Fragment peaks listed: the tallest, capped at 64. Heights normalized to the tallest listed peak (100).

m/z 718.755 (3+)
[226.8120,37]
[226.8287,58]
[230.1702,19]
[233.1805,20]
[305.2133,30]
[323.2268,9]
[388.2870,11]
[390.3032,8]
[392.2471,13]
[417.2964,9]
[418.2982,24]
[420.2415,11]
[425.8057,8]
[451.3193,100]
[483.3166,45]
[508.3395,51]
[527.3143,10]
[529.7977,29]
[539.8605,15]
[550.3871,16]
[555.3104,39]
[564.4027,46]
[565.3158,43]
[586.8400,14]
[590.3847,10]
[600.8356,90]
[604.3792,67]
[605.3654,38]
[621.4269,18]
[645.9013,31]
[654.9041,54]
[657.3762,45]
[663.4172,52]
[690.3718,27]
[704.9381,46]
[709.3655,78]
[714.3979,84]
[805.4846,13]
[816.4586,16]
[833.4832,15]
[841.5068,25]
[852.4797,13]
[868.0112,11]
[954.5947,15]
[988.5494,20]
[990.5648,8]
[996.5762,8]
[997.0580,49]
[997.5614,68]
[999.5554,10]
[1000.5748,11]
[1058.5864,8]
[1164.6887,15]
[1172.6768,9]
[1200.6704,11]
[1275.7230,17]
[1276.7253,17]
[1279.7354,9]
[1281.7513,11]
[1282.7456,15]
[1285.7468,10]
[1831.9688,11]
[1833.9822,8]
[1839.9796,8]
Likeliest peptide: [TMTpro]-DRSGLPQAALNYIK[TMTpro] (0.99)
Modifications: a TMTpro tag on the N-terminus and a TMTpro tag on K14; Molecular formula: C84[13C]14H162N22[15N]4O27; Cleavages seen: 9 of 13; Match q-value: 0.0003
Annotation: {"cleaved tag": 305.2133, "a1": 392.2471, "b1": 420.2415, "y1": 451.3193, "b7(2+)": 529.7977, "y2": 564.4027, "b8(2+)": 565.3158, "b9(2+)": 600.8356, "b10(2+)": 657.3762, "b11(2+)": 714.3979, "a5": 805.4846, "b5-NH3": 816.4586, "b5": 833.4832, "y4": 841.5068, "b13(2+)": 852.4797, "y13(2+)": 868.0112, "y5": 954.5947, "b7": 1058.5864, "b9": 1200.6704}

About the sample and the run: The protease here was trypsin. MS instrument: Orbitrap Fusion Lumos.